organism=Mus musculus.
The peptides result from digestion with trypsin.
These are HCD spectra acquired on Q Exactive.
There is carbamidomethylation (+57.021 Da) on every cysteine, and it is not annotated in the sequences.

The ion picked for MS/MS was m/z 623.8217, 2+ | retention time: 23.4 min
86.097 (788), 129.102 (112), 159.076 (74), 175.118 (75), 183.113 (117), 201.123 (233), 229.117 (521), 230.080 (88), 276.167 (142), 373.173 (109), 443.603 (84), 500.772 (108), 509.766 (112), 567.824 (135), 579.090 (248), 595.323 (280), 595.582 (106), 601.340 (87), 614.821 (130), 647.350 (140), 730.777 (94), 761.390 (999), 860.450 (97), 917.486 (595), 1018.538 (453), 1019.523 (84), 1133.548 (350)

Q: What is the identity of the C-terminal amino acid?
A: Arginine [R].

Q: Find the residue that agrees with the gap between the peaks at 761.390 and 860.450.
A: The spacing comes out at 99.060. That corresponds to valine (V), residue mass 99.068.

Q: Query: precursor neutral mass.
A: It comes to 1245.629 Da, via (m/z − 1.00728) × 2.

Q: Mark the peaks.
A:
175.118,y1 +R
276.167,y2 +T
647.350,y4 +EK(+114.04)
761.390,y5 +N
860.450,y6 +V
917.486,y7 +G
1018.538,y8 +T
509.766,y8²⁺
1133.548,y9 +D
229.117,b2 +ID
500.772,y8-H2O²⁺
201.123,a2
614.821,parent-H2O²⁺
159.076,internal TG
373.173,internal DTGV
86.097,imm. L/I

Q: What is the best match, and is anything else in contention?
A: IDTGVNEK(+114.04)TR, probability 0.99

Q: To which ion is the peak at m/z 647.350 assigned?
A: Ion y4 is the peak at m/z 647.350: the last 4 residues (EKTR), charge 1+.

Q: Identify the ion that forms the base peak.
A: The ion y5 gives the peak at m/z 761.390; it corresponds to the last 5 residues (NEKTR), charge 1+.

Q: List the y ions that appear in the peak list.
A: y1, y2, y4, y5, y6, y7, y8 and y9.

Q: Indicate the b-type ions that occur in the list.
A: b2.